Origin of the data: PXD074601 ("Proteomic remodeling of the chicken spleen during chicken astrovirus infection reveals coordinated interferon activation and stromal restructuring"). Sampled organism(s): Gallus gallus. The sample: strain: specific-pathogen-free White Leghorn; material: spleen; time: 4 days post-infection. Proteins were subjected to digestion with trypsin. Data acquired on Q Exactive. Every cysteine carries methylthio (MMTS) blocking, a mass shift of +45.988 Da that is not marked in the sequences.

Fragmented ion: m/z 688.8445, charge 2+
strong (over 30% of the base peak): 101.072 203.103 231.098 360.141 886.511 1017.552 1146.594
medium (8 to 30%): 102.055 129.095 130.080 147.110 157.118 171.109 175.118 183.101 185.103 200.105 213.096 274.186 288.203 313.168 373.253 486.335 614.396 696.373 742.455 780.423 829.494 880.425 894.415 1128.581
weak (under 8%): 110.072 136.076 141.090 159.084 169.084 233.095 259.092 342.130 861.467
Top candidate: TEEMGSQQLVVR
ID confidence: 0.99
Modified residues: none
Calculated mass: 1375.6766 Da
Mass error: -1.5 ppm
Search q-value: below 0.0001
Source protein: Protein-glutamine gamma-glutamyltransferase 2 (TGM2, Q01841)
Residues: 23-34
Organism: Gallus gallus
Stretches of unproven order: T1-E2
Explained peaks:
175.12 → y1+
274.19 → y2+
373.25 → y3+
486.34 → y4+
614.40 → y5+
742.46 → y6+
829.49 → y7+
886.51 → y8+
1017.55 → y9+
1146.59 → y10+
231.10 → b2+
360.14 → b3+
1128.58 → y10-H2O+
342.13 → b3-H2O+
203.10 → a2+
259.09 → int EE
101.07 → imm Q
102.06 → imm E